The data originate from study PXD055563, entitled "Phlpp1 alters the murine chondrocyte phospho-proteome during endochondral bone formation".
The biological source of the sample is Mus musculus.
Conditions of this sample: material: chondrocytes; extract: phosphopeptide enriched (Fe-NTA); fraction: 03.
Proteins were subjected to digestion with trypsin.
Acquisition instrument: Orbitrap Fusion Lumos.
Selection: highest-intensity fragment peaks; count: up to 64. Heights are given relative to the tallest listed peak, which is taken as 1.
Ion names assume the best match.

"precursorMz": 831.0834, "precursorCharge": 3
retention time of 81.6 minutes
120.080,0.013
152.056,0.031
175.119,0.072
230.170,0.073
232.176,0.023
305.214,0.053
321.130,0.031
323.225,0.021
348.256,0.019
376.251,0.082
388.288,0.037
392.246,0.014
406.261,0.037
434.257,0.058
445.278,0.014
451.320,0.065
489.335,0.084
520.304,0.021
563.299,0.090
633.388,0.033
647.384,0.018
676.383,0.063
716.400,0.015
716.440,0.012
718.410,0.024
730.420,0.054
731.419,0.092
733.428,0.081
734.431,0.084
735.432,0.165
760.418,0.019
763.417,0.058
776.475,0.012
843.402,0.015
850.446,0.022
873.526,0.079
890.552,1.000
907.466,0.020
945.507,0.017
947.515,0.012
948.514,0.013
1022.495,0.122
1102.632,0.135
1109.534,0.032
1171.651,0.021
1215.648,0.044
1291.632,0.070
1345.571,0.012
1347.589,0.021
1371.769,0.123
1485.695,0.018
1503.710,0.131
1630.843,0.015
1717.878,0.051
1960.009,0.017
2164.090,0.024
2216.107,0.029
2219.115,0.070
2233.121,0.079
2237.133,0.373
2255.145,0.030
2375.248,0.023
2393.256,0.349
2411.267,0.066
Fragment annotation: 175.119 is y1 | 890.552 is y4 | 1102.632 is y6 | 434.257 is b1 | 563.299 is b2 | 676.383 is b3 | 763.417 is b4 | 850.446 is b5 | 907.466 is b6 | 1022.495 is b7 | 1109.534 is b8 | 776.475 is y3-NH3 | 873.526 is y4-NH3 | 1171.651 is y7-H3PO4 | 1371.769 is y9-H3PO4 | 1630.843 is y12-H3PO4 | 1717.878 is y13-H3PO4 | 1960.009 is y15-H3PO4 | 1291.632 is b10-H3PO4 | 1503.710 is b12-H3PO4 | 406.261 is a1 | 716.440 is internal-PWK[TMTpro] | 305.214 is tag ion
Best hit: [TMTpro]-EELSSGDSLS[Phospho]PDPWK[TMTpro]R (secure, 99%)
Molecular formula: C93[13C]14H170N23[15N]4O38P; Calculated monoisotopic mass: 2490.2289 Da; Mass error: -0.2 ppm; Matched intensity: 50%; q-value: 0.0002; Protein: Afadin (Afdn, Q9QZQ1); Protein positions: 1501-1516; Organism: Mus musculus; Observed mass: 2490.228 Da; Order taken from the database: L9-S10, P11-D12, P13-K15